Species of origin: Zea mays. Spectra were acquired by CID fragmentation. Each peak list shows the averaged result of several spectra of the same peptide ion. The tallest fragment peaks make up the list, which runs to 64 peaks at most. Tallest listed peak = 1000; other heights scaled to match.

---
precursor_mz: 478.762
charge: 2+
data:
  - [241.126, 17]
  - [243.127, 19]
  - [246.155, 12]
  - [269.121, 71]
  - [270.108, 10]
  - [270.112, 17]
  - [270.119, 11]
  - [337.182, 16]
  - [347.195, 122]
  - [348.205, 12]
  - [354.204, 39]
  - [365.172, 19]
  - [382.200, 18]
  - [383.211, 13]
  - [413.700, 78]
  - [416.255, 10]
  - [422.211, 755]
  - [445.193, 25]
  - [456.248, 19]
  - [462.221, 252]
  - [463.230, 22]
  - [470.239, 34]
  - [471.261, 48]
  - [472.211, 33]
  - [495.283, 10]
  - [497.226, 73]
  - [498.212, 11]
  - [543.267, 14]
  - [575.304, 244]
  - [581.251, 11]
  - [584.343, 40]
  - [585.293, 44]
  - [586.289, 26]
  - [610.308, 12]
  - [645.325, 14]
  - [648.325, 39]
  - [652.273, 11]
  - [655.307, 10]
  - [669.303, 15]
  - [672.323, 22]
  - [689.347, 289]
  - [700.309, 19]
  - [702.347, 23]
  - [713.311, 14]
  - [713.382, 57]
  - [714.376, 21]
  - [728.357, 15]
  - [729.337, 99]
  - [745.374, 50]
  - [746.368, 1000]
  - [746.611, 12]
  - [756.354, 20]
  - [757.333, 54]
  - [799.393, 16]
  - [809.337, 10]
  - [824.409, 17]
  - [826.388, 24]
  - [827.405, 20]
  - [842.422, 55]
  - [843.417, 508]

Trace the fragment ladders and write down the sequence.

The precursor at m/z 478.762, charge 2+, has a neutral mass of 955.509 Da.

y ions read from the C-terminal end; the starting point is water plus a proton (19.018):
y2 246.155: +227.137 = a gap (could be A + R, or L/I + N, or Q + V, in either order)
y3 347.195: +101.040 = T
y4 462.221: +115.026 = D
y5 575.304: +113.083 = L/I
y6 689.347: +114.043 = N
y7 746.368: +57.021 = G
y8 843.417: +97.049 = P
From the final y ion to the whole peptide (MH+): 113.10 = L/I

b series (read from the N-terminus; start 1.007, a proton):
b? 382.200: +381.193 = a stretch of undetermined residues
b? 495.283: +113.083 = L/I
b? 610.308: +115.025 = D
Taking water and the last b ion from MH+ leaves 328.20 = a stretch of undetermined residues

Sequence with mass gaps: LPGNLDT[gap 227.137]. Mass does not tell L from I, so L stands for either.

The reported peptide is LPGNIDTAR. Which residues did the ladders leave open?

- AR: calculated 227.138, observed 227.137
Peptide mass: 955.509 Da (calculated).

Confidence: 0.99
Peak annotations: 246.155 is y2 | 269.121 is internal PGN | 347.195 is y3 | 348.205 is y3 M+1 | 354.204 is a4 | 365.172 is b4-NH3 | 382.200 is b4 | 413.700 is y8-NH3^2 | 422.211 is y8^2 | 445.193 is y4-NH3 | 462.221 is y4 | 463.230 is y4 M+1 | 470.239 is p-NH3^2 | 495.283 is b5 | 497.226 is internal PGNID | 575.304 is y5 | 610.308 is b6 | 672.323 is y6-NH3 | 689.347 is y6 | 728.357 is y7-H2O | 729.337 is y7-NH3 | 746.368 is y7 | 826.388 is y8-NH3 | 827.405 is y8-NH3 M+1 | 843.417 is y8